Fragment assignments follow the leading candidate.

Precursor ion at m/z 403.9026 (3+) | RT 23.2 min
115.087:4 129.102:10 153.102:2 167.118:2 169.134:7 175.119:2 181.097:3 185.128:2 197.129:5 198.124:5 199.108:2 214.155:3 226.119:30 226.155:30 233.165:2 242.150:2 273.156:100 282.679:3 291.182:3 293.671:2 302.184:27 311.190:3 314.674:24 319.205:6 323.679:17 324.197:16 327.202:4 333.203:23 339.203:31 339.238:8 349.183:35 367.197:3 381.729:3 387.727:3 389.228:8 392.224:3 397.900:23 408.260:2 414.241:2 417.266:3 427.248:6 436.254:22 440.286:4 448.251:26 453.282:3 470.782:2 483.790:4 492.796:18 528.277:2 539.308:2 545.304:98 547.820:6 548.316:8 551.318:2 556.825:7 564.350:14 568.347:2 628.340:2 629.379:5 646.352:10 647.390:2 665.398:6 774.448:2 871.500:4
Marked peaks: {"169.134": "int. PV-CO", "175.119": "y1+", "181.097": "int. TP-H2O", "197.129": "int. PV", "198.124": "a2+", "199.108": "int. TP", "214.155": "int. QL-CO", "226.119": "b2+", "226.155": "int. PK", "242.150": "int. QL", "273.156": "y5++", "282.679": "b5++", "314.674": "y6-H2O++", "323.679": "y6++", "324.197": "b6-H2O++", "327.202": "int. PKT", "333.203": "b6++", "339.203": "b3+", "339.238": "int. LPK", "349.183": "y3+", "381.729": "b7++", "387.727": "y7++", "397.900": "precursor-H2O+++", "408.260": "a4+", "427.248": "y8-H2O++", "436.254": "b4+", "440.286": "int. LPKT", "448.251": "y4+", "483.790": "y9-H2O++", "492.796": "y9++", "528.277": "y5-NH3+", "545.304": "y5+", "547.820": "y10-H2O++", "548.316": "y10-NH3++", "556.825": "y10++", "564.350": "b5+", "628.340": "y6-H2O+", "646.352": "y6+", "647.390": "b6-H2O+", "665.398": "b6+", "774.448": "y7+", "871.500": "y8+"}
What it could be: {"PQLPKTPVSSR": "99%"}
Molecular formula: C53H92N16O16; Theoretical neutral mass: 1208.6877 Da; Precursor error: -1.4 ppm; Cleavages seen: 9 of 10; Order not shown by the fragments: none

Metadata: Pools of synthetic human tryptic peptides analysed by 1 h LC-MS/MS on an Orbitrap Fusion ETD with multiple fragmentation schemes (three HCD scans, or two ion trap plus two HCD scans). Sample conditions: run type: standard. Fragmentation technique: HCD. Sample: chemically synthesised peptides.